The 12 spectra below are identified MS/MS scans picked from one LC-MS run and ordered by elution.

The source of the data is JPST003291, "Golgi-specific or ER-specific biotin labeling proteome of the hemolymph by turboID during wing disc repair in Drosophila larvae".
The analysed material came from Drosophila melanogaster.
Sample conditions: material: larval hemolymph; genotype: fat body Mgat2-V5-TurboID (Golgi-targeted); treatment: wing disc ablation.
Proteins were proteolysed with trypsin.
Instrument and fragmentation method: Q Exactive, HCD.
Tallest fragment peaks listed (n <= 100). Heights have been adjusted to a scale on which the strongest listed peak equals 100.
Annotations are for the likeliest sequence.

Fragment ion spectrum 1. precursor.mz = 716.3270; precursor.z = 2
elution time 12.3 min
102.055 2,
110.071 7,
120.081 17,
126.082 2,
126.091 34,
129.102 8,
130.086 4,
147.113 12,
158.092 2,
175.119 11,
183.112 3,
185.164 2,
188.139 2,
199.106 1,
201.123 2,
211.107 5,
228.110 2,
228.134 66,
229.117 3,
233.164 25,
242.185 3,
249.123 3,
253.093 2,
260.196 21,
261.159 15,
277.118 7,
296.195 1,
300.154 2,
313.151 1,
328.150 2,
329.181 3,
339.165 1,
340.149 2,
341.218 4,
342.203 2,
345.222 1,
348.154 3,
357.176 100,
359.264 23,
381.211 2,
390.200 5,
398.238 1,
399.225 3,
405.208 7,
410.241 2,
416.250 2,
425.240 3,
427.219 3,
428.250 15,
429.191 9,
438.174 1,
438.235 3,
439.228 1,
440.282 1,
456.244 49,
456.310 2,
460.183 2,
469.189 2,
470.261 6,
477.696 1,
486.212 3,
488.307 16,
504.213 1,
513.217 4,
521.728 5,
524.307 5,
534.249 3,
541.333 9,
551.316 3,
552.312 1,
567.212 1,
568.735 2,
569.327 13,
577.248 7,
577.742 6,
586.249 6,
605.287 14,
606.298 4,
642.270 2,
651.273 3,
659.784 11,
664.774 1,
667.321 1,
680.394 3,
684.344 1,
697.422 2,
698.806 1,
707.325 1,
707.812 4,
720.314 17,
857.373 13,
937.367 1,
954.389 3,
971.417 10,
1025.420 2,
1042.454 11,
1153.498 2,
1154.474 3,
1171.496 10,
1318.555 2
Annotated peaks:
175.12: y1
405.21: y3
534.25: y4
605.29: y5
720.31: y6
857.37: y7
429.19: y7++
971.42: y8
486.21: y8++
1042.45: y9
521.73: y9++
1171.50: y10
586.25: y10++
1318.56: y11
659.78: y11++
261.16: b2
390.20: b3
158.09: y1-NH3
954.39: y8-NH3
477.70: y8-NH3++
1025.42: y9-NH3
513.22: y9-NH3++
1153.50: y10-H2O
1154.47: y10-NH3
577.25: y10-H2O++
577.74: y10-NH3++
651.27: y11-NH3++
348.15: b6-NH3++
233.16: a2
707.33: precursor-H2O++
707.81: precursor-NH3++
438.17: internal-ANHD
102.06: immonium E
110.07: immonium H
120.08: immonium F
Putative peptide: IFEANHDAETER, 99%

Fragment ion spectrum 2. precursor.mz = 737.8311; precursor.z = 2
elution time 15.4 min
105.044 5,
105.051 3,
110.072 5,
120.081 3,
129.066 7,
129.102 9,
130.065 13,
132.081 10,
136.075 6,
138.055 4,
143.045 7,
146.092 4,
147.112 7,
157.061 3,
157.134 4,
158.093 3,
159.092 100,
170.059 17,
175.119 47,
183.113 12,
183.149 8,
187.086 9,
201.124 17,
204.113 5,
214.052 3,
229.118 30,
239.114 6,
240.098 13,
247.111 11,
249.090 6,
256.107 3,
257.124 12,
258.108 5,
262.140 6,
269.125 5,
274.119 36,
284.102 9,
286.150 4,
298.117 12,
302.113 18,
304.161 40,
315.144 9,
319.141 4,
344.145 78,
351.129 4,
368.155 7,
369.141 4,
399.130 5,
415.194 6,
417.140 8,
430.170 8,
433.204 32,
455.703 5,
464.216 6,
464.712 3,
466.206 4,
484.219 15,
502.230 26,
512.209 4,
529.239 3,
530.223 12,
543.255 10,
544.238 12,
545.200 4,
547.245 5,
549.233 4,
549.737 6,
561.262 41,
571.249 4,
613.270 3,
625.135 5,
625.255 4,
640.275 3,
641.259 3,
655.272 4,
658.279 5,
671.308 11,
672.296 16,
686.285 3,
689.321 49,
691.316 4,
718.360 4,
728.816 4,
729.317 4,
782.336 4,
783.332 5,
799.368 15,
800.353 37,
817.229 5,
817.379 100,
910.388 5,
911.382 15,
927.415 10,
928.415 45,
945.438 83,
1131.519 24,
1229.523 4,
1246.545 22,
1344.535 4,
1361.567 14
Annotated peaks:
175.12: y1
304.16: y2
433.20: y3
561.26: y4
689.32: y5
817.38: y6
945.44: y7
1131.52: y8
1246.55: y9
1361.57: y10
229.12: b2
344.15: b3
530.22: b4
658.28: b5
158.09: y1-NH3
286.15: y2-H2O
415.19: y3-H2O
543.26: y4-H2O
544.24: y4-NH3
671.31: y5-H2O
672.30: y5-NH3
799.37: y6-H2O
800.35: y6-NH3
928.42: y7-NH3
464.22: y7-H2O++
464.71: y7-NH3++
1229.52: y9-NH3
1344.54: y10-NH3
512.21: b4-H2O
640.28: b5-H2O
641.26: b5-NH3
201.12: a2
502.23: a4
729.32: precursor-NH3++
240.10: internal-QE-H2O
257.12: internal-QQ
258.11: internal-QE
274.12: internal-DW-CO
302.11: internal-DW
315.14: internal-WQ
417.14: internal-DDW
430.17: internal-DWQ
545.20: internal-DDWQ
159.09: immonium W
Putative peptide: LDDWQQQQEER, 99%

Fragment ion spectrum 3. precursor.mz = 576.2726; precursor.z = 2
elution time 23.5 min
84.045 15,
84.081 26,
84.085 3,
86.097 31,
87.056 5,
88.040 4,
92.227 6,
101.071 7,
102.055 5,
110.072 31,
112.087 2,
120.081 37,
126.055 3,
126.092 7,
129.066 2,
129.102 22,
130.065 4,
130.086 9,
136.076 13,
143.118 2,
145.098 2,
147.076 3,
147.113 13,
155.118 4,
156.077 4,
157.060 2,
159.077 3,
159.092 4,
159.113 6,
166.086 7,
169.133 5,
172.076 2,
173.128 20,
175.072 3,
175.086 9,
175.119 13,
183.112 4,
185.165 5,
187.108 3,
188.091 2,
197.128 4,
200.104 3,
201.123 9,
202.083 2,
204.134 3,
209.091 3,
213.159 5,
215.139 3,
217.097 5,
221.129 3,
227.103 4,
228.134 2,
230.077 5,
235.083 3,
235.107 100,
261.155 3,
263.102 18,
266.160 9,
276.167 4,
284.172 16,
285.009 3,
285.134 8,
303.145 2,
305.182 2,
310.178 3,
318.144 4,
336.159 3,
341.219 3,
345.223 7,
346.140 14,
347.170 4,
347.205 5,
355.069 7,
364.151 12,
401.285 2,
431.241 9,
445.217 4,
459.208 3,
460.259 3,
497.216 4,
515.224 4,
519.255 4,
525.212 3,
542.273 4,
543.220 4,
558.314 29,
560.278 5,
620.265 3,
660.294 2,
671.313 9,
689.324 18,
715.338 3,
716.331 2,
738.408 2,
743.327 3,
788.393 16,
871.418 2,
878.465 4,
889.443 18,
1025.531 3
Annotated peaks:
147.11: y1
284.17: y2
431.24: y3
560.28: y4
689.32: y5
788.39: y6
889.44: y7
263.10: b2
364.15: b3
129.10: y1-H2O
130.09: y1-NH3
266.16: y2-H2O
542.27: y4-H2O
671.31: y5-H2O
346.14: b3-H2O
88.04: a1
235.11: a2
336.16: a3
173.13: internal-TV-CO
183.11: internal-TV-H2O
201.12: internal-TV
285.13: internal-FH
459.21: internal-TVEE
543.22: internal-EEFH
84.05: immonium E-H2O
84.08: immonium K-NH3
102.06: immonium E
110.07: immonium H
120.08: immonium F
Putative peptide: DFTVEEFHK, 99%

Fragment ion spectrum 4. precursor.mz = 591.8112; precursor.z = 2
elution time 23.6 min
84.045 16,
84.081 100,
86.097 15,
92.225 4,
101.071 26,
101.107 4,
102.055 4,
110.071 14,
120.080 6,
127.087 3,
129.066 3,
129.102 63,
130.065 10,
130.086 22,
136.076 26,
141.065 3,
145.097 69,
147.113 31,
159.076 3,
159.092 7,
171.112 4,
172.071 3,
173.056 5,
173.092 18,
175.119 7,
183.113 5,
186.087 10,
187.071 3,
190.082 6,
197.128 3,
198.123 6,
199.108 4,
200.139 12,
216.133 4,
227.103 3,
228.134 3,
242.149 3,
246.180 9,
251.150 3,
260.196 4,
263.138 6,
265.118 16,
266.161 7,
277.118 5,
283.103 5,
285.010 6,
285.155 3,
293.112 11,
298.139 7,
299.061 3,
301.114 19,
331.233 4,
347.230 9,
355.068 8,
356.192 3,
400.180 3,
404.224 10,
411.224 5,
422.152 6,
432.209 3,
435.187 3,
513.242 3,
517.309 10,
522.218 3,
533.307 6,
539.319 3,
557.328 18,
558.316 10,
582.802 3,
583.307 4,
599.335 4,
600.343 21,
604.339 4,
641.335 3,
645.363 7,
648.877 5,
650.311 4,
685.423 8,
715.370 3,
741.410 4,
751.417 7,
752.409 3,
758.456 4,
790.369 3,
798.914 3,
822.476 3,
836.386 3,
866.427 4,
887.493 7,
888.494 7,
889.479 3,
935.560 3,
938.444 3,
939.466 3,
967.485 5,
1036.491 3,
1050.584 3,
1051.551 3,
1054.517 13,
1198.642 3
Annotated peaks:
147.11: y1
246.18: y2
347.23: y3
533.31: y4
604.34: y5
751.42: y6
866.43: y7
967.49: y8
1054.52: y9
216.13: b2
432.21: b4
650.31: b6
836.39: b7
1036.49: b9
129.10: y1-H2O
130.09: y1-NH3
198.12: b2-H2O
199.11: b2-NH3
101.11: a1
582.80: precursor-H2O++
84.08: immonium K-NH3
120.08: immonium F
159.09: immonium W
583.31: precursor-H2O++ 13C
Putative peptide: KSTDFAWTVK, 99%
Likely co-fragmented peptide: TADGQVFDLHKPEAIK, 3+, precursor 590.31. Ions: b2 173.09, y2 260.20, y3 331.23, y5 557.33, y6 685.42, y7 822.48, y8 935.56, y9 1050.58

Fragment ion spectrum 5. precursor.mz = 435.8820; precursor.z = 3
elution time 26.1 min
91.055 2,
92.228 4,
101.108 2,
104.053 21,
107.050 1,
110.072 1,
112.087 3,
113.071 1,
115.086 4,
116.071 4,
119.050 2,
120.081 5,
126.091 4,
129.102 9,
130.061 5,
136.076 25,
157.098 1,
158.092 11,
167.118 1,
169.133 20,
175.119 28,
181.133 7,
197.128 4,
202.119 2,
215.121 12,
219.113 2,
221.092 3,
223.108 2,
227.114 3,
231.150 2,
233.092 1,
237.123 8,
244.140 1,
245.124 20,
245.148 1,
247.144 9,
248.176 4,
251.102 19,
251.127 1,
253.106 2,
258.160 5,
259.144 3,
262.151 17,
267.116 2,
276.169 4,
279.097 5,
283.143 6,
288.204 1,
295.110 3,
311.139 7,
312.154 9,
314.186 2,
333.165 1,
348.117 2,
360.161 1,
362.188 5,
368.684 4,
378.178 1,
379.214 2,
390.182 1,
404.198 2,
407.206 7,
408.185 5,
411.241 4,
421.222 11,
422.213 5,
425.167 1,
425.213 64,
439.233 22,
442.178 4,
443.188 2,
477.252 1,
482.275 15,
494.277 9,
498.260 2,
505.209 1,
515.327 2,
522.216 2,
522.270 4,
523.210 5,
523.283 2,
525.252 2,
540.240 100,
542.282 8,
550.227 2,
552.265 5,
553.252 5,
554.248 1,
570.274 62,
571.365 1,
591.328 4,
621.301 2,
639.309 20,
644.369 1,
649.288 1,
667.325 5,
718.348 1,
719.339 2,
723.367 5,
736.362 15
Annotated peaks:
175.12: y1
262.15: y2
425.21: y3
540.24: y4
639.31: y5
736.36: y6
368.68: y6++
276.17: b2
439.23: b3
570.27: b4
667.33: b5
158.09: y1-NH3
244.14: y2-H2O
245.12: y2-NH3
407.21: y3-H2O
408.19: y3-NH3
523.21: y4-NH3
621.30: y5-H2O
718.35: y6-H2O
719.34: y6-NH3
258.16: b2-H2O
259.14: b2-NH3
421.22: b3-H2O
552.27: b4-H2O
553.25: b4-NH3
101.11: a1
248.18: a2
411.24: a3
542.28: a4
169.13: internal-PV-CO
197.13: internal-PV
223.11: internal-YS-CO
233.09: internal-YS-H2O
251.10: internal-YS
267.12: internal-YM-CO
279.10: internal-DY
283.14: internal-FY-CO
295.11: internal-YM
311.14: internal-FY
312.15: internal-PVD
442.18: internal-FYM
104.05: immonium M
112.09: immonium R-NH3
120.08: immonium F
136.08: immonium Y
Putative peptide: KFYMPVDYSR, 99%

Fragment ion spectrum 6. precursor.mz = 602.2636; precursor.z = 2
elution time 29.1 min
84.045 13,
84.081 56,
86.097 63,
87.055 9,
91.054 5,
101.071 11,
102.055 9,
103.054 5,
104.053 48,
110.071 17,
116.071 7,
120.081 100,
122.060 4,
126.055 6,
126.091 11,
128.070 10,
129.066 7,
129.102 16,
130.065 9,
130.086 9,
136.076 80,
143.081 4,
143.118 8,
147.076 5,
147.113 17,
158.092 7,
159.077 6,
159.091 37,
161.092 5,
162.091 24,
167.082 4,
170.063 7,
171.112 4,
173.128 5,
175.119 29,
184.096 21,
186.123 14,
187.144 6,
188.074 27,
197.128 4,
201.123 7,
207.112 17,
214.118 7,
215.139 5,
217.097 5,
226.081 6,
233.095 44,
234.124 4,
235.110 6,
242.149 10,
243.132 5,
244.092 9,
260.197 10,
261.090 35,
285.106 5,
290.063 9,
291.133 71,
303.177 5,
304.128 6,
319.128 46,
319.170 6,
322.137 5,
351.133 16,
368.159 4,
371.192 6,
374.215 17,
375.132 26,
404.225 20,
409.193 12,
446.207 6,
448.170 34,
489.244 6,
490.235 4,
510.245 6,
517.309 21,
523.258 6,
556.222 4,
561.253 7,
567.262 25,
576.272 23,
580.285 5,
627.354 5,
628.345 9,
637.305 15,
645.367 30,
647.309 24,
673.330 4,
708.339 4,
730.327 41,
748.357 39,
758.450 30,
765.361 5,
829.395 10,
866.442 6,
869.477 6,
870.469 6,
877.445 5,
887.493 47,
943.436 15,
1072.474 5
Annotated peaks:
147.11: y1
260.20: y2
409.19: y3
510.25: y4
567.26: y5
730.33: y6
829.40: y7
943.44: y8
1072.47: y9
261.09: b2
375.13: b3
129.10: y1-H2O
130.09: y1-NH3
233.10: a2
304.13: internal-YGT-H2O
322.14: internal-YGT
84.05: immonium E-H2O
84.08: immonium K-NH3
86.10: immonium L/I
87.06: immonium N
102.06: immonium E
104.05: immonium M
136.08: immonium Y
Putative peptide: MENVYGTC[+45.9877]LK, 90%

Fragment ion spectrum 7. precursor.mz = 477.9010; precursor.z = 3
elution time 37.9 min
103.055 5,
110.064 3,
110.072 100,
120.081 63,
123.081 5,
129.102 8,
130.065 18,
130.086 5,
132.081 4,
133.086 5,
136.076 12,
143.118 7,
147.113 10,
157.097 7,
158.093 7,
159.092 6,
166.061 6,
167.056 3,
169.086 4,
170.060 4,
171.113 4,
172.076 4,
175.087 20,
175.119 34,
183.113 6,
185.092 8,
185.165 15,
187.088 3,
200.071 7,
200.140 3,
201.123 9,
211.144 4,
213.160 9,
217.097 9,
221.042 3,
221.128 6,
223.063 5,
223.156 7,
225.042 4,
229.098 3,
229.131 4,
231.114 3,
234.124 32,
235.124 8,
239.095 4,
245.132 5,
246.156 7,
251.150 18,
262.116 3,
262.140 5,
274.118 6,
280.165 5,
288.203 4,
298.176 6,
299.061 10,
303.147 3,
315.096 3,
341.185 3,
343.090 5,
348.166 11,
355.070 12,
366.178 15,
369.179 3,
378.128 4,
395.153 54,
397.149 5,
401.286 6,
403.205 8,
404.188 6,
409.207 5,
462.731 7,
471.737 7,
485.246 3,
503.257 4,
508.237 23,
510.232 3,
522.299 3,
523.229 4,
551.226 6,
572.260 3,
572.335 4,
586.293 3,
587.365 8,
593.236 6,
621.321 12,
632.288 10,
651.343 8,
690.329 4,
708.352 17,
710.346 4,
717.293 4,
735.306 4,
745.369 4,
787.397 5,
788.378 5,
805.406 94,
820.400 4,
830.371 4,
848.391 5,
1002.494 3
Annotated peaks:
175.12: y1
246.16: y2
395.15: y3
508.24: y4
621.32: y5
708.35: y6
805.41: y7
403.21: y7++
471.74: y8++
262.12: b2
462.73: b8++
158.09: y1-NH3
229.13: y2-NH3
378.13: y3-NH3
787.40: y7-H2O
788.38: y7-NH3
234.12: a2
157.10: internal-PS-CO
183.11: internal-SL-H2O
185.09: internal-PS
201.12: internal-SL
221.04: internal-C[+45.9877]A
223.16: internal-LH-CO
251.15: internal-LH
280.17: internal-PSL-H2O
298.18: internal-PSL
366.18: internal-DLH
110.07: immonium H
120.08: immonium F
Putative peptide: NFDLHPSLIC[+45.9877]AR, 90%

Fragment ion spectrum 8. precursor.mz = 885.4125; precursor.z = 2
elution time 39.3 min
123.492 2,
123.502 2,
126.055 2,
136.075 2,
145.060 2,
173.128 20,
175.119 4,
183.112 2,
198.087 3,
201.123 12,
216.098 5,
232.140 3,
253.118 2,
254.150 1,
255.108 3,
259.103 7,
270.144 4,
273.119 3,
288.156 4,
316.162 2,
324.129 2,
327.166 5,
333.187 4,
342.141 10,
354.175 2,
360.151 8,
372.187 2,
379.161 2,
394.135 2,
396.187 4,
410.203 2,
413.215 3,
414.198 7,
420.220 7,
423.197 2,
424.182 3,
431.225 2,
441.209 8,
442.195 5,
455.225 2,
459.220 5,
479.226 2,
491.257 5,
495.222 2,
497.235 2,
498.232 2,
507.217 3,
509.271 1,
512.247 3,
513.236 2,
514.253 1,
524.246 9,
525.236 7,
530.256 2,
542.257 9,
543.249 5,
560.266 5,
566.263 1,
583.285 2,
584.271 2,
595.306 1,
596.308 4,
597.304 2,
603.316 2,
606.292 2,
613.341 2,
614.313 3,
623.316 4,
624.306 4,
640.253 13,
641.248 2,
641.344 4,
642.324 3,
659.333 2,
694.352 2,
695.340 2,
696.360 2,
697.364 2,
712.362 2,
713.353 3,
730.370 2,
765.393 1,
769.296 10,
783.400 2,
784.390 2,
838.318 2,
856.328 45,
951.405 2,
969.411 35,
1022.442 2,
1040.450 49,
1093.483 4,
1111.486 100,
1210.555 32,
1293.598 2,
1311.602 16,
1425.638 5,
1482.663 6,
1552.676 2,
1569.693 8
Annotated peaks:
175.12: y1
232.14: y2
333.19: y3
420.22: y4
491.26: y5
640.25: y6
769.30: y7
856.33: y8
969.41: y9
1040.45: y10
1111.49: y11
1210.56: y12
1311.60: y13
1425.64: y14
1482.66: y15
1569.69: y16
201.12: b2
288.16: b3
459.22: b5
560.27: b6
659.33: b7
730.37: b8
316.16: y3-NH3
838.32: y8-H2O
951.41: y9-H2O
1022.44: y10-H2O
1093.48: y11-H2O
1293.60: y13-H2O
1552.68: y16-NH3
183.11: b2-H2O
270.14: b3-H2O
327.17: b4-H2O
441.21: b5-H2O
442.20: b5-NH3
542.26: b6-H2O
712.36: b8-H2O
783.40: b9-H2O
784.39: b9-NH3
173.13: a2
431.23: a5
145.06: internal-SG
198.09: internal-NT-H2O
216.10: internal-NT
255.11: internal-GNT-H2O
259.10: internal-SGN
273.12: internal-GNT
360.15: internal-SGNT
372.19: internal-LSGN
Putative peptide: SLSGNTVAALSEC[+45.9877]ASTGR, 90%

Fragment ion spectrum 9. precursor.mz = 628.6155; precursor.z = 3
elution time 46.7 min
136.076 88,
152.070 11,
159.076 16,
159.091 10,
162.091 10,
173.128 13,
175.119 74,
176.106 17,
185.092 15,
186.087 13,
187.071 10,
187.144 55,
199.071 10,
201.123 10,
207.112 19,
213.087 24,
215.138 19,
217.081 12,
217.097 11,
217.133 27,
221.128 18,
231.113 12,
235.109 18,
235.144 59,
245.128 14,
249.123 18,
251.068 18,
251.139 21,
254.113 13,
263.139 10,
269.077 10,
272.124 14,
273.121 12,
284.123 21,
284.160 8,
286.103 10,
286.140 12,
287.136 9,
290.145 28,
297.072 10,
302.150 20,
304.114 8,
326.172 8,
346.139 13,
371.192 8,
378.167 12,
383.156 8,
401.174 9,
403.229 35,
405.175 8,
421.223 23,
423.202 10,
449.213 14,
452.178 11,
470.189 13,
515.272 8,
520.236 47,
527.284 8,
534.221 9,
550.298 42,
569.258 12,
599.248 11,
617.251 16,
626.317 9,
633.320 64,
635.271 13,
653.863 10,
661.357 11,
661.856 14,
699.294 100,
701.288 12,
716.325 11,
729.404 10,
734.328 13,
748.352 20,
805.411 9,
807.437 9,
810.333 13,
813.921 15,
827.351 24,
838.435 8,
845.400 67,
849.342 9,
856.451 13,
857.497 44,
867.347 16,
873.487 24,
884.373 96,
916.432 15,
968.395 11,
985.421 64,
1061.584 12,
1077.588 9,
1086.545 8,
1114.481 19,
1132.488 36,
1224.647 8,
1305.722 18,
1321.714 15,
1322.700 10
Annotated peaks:
175.12: y1
290.15: y2
403.23: y3
550.30: y4
699.29: y5
827.35: y6
884.37: y7
985.42: y8
1132.49: y9
235.11: b2
273.12: y2-NH3
810.33: y6-NH3
405.18: y6-H2O++
867.35: y7-NH3
968.40: y8-NH3
1114.48: y9-H2O
217.10: b2-H2O
346.14: b3-H2O
534.22: b5-H2O
635.27: b6-H2O
734.33: b7-H2O
207.11: a2
286.10: internal-SES-H2O
287.14: internal-TGQ
304.11: internal-SES
Putative peptide: FSESTTVFTGQC[+45.9877]FIDR, 90%

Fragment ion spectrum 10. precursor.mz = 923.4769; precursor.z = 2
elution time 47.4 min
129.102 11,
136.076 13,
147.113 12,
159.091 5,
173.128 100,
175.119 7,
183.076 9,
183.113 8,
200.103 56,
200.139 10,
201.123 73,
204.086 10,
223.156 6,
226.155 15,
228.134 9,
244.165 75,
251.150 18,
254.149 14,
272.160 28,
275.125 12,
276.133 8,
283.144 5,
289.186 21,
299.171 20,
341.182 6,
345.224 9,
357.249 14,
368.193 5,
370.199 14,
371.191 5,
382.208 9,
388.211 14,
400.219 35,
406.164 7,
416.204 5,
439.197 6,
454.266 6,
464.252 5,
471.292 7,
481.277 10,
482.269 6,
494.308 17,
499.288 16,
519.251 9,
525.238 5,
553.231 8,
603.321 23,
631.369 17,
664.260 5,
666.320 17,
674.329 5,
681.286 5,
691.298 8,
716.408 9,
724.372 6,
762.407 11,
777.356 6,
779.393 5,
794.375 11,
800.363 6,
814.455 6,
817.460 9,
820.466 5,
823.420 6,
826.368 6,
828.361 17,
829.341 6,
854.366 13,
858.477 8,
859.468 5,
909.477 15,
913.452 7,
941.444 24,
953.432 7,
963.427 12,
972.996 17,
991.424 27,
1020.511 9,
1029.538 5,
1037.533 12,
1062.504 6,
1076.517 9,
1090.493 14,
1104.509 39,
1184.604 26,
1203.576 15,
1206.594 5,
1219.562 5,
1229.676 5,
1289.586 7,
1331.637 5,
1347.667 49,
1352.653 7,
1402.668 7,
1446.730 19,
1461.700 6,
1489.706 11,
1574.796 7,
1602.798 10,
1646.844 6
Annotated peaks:
147.11: y1
244.17: y2
357.25: y3
494.31: y4
631.37: y5
762.41: y6
909.48: y7
1037.53: y8
1184.60: y9
1347.67: y10
1446.73: y11
1574.80: y12
823.42: y13++
201.12: b2
272.16: b3
400.22: b4
499.29: b5
1352.65: b11
1489.71: b12
1602.80: b13
129.10: y1-H2O
226.16: y2-H2O
1020.51: y8-NH3
779.39: y12-NH3++
183.11: b2-H2O
254.15: b3-H2O
382.21: b4-H2O
481.28: b5-H2O
173.13: a2
471.29: a5
1461.70: a12
200.10: internal-AQ
200.14: internal-QV-CO
223.16: internal-HL-CO
228.13: internal-QV
251.15: internal-HL
275.13: internal-HH
276.13: internal-FQ
299.17: internal-AQV
388.21: internal-HHL
406.16: internal-MHH
439.20: internal-YFQ
519.25: internal-MHHL
553.23: internal-FMHH
136.08: immonium Y
Putative peptide: SIAQVYFQFMHHLPK, 99%

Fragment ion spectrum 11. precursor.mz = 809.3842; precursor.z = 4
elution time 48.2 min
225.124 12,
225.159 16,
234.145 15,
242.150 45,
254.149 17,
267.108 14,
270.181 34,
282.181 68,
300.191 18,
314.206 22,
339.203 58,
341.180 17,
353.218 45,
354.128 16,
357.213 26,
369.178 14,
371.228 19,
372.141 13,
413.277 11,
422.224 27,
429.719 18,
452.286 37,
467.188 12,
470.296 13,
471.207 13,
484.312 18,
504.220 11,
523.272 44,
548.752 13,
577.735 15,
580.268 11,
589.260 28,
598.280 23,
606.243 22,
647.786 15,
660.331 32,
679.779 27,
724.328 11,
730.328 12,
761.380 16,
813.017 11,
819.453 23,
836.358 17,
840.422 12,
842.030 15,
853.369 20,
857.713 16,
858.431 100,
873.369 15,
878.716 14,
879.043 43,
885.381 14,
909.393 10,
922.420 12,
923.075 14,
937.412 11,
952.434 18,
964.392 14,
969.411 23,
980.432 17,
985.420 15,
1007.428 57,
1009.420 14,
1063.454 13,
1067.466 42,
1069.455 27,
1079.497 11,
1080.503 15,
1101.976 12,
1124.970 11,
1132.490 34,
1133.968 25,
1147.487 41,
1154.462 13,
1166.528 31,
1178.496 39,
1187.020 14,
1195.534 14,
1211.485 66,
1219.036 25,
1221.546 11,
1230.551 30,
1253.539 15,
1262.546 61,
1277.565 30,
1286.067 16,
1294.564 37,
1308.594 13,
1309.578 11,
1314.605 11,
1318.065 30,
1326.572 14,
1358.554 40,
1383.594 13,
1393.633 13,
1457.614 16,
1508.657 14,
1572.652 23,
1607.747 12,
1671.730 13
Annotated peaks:
234.15: y2
422.22: y4
523.27: y5
660.33: y6
761.38: y7
858.43: y8
429.72: y8++
1007.43: y9
504.22: y9++
1154.46: y10
577.74: y10++
1211.49: y11
606.24: y11++
1358.55: y12
679.78: y12++
1457.61: y13
1572.65: y14
1671.73: y15
836.36: y15++
969.41: y17++
1069.46: y19++
1133.97: y20++
1219.04: y22++
813.02: y22+++
1262.55: y23++
842.03: y23+++
1326.57: y24++
922.42: y25+++
270.18: b3
357.21: b4
470.30: b5
840.42: y8-H2O
1147.49: y11-CH4SO
1294.56: y12-CH4SO
647.79: y12-CH4SO++
1508.66: y14-CH4SO
937.41: y17-CH4SO++
1101.98: y20-CH4SO++
1124.97: y20-H2O++
1187.02: y22-CH4SO++
1230.55: y23-CH4SO++
1253.54: y23-H2O++
1318.07: y24-NH3++
339.20: b4-H2O
452.29: b5-H2O
242.15: internal-LQ
267.11: internal-EH
282.18: internal-VSL-H2O
300.19: internal-VSL
314.21: internal-SLL
413.28: internal-VSLL
467.19: internal-EAEH
Putative peptide: AVVSLLQSGIEAEHEVDVFGM[+15.9949]C[+45.9877]PTHTSTSK, 90%

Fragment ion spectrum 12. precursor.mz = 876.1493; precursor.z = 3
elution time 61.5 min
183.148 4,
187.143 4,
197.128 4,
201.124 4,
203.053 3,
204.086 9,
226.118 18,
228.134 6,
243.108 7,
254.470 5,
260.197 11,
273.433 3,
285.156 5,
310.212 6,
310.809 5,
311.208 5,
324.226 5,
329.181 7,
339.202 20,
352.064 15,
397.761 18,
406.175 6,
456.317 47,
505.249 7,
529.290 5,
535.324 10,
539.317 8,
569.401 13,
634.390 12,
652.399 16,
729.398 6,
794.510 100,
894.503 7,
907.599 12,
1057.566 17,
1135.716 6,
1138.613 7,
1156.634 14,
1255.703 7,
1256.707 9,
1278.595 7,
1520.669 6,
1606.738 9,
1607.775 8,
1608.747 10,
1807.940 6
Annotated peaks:
260.20: y2
456.32: y4
569.40: y5
794.51: y7
397.76: y7++
907.60: y8
1135.72: y10
228.13: b3
329.18: b4
539.32: b6
652.40: b7
894.50: b10
1057.57: b11
1156.63: b12
1255.70: b13
634.39: b7-H2O
197.13: internal-PV
226.12: internal-PQ
243.11: internal-GGQ
310.21: internal-LPV
324.23: internal-PII
339.20: internal-IPQ
352.06: internal-SC[+45.9877]D
535.32: internal-PQLPV
1256.71: b13 13C
Putative peptide: IGGTPIIGGQYVVSC[+45.9877]DLIPQLPVIK, 90%